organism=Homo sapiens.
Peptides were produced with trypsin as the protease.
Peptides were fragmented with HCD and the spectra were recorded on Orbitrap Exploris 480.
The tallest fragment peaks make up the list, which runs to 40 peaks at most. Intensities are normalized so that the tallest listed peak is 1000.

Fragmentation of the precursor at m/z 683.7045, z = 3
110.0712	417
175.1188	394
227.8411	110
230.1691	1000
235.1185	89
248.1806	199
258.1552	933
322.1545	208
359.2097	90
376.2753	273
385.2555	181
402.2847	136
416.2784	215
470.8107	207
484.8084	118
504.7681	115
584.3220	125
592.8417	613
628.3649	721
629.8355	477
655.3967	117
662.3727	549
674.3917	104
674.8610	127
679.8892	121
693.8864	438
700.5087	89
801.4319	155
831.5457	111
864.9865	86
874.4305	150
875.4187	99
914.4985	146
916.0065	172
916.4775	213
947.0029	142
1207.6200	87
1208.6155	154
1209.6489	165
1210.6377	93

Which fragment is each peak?
175.1188: y1 +R; 322.1545: y2 +M(+15.99); 700.5087: b2 +(+229.16)-K(+229.16)I; 831.5457: b3 +M; 416.2784: b3 2+; 484.8084: b4 2+ +H; 592.8417: b6 2+ +TD; 628.3649: b7 2+ +A; 693.8864: b8 2+ +M; 258.1552: y2-CH4SO; 801.4319: y7-CH4SO; 662.3727: parent-CH4SO 3+; 110.0712: H immonium; 230.1691: whole tag

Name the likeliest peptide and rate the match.
#1 (+229.16)-K(+229.16)IMHTDAMIIDM(+15.99)R - 99%

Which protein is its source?
Retinol-binding protein 3 (RBP3, P10745), residues 1070 to 1082.

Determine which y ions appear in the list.
y1 and y2.

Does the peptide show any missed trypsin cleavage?
Number missed: 1, directly after K1.

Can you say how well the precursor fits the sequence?
With a calculated m/z of 683.7068, the error comes to -3.4 ppm.